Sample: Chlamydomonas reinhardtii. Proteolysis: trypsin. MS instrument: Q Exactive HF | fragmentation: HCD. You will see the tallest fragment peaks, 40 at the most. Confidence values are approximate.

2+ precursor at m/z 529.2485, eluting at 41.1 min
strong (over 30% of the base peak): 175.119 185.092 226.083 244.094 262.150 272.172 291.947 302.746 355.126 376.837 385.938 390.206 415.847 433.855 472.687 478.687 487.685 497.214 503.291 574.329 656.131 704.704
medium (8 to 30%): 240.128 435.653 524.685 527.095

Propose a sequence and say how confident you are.
(-17.03)-QENEALQSR
Certainty: 0.99

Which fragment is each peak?
- y1, 175.12
- y2, 262.15
- b3, 355.13
- y3, 390.21
- y4, 503.29
- y5, 574.33

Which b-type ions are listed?
b3.

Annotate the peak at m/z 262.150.
The signal at m/z 262.150 is annotated y2: the last 2 residues (SR), charge 1+.

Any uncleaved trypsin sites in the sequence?
No site was missed.

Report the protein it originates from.
Uncharacterized protein (CHLRE_12g547651v5, A0A2K3D6F9), residues 448 to 456.